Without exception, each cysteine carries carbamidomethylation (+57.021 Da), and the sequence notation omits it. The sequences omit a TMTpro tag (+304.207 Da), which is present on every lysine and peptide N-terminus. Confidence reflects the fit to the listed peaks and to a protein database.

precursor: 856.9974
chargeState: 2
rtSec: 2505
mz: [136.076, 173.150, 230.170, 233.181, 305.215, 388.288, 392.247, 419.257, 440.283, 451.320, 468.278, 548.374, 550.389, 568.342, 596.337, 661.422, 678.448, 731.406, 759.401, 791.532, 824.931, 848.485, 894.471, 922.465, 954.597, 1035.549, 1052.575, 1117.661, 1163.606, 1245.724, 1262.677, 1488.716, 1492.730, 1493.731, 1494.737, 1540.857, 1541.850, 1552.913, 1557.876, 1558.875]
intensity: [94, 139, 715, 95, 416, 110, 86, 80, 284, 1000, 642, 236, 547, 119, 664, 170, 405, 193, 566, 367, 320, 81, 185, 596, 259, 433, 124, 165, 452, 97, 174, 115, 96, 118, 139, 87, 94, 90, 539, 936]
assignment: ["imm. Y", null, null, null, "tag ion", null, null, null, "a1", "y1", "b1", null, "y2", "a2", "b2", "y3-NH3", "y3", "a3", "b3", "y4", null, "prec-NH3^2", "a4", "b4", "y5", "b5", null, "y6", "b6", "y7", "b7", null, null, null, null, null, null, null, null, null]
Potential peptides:
  YQYYLQVK - confident, 99%
Modified residues: only the fixed ones | Precursor error: +0.5 ppm | Explained intensity: 66% | Bond coverage: 7 of 7 | Source protein: Tyrosine-protein phosphatase non-receptor type 14 (PTPN14, Q15678) | Observed mass: 1711.980 Da | Residues the ladder does not order: none

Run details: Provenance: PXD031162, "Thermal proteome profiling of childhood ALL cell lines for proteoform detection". organism=Homo sapiens. Experimental condition: material: cells; health: childhood B cell precursor acute lymphoblastic leukemia; extract: soluble protein after heat treatment; fraction: 56. Enzyme: trypsin. Acquisition: HCD on Q Exactive HF.